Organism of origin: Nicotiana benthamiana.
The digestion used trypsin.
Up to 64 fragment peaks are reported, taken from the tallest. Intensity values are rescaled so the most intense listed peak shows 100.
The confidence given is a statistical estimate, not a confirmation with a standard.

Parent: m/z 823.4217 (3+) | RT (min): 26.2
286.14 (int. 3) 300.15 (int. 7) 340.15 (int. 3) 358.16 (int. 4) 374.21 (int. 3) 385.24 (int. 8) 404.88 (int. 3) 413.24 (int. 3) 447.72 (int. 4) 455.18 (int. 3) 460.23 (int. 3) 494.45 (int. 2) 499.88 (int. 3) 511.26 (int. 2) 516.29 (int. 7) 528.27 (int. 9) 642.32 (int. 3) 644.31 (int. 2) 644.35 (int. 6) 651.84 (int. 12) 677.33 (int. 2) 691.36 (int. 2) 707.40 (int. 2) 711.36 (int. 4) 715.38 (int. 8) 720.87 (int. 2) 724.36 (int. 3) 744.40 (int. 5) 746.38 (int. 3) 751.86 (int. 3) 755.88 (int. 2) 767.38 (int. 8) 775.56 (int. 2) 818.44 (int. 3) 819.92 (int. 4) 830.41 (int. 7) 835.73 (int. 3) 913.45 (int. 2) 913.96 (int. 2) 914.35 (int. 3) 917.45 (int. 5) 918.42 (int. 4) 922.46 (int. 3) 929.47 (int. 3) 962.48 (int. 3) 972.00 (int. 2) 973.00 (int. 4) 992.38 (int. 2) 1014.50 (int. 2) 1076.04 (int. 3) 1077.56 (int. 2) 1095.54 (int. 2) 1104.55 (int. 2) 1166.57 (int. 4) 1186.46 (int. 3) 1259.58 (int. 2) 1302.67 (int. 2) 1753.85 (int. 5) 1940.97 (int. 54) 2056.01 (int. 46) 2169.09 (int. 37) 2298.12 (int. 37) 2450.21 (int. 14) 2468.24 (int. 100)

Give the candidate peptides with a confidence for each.
GLEIDPNNEALKSGLSDAQAAQAR (very high, 99%)

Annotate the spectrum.
300.15 b3; 374.21 y3; 413.24 b4; 516.29 y5; 528.27 b5; 644.35 y6; 651.84 y13++; 691.36 b13++; 711.36 b14-NH3++; 715.38 y7; 819.92 b16++; 830.41 y8; 913.45 y18-H2O++; 913.96 y18-NH3++; 917.45 y9; 922.46 y18++; 962.48 y19-NH3++; 1076.04 y21-H2O++; 1166.57 b11; 1302.67 y13; 1753.85 b17; 1940.97 y19; 2056.01 y20; 2169.09 y21; 2298.12 y22; 2468.24 precursor

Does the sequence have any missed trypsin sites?
Count: 1. Location: after K12.

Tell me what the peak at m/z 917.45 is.
The peak at m/z 917.45 is the ion y9, which here means the last 9 residues (SDAQAAQAR), charge 1+.

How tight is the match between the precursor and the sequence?
The calculated m/z comes out at 823.4174, for an error of +5.3 ppm.

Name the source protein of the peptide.
Hsp70-Hsp90 organizing protein 2 (LOC104240660, A0A1U7XSC4, Nicotiana sylvestris), residues 96 to 119 (shared; other genes: 3).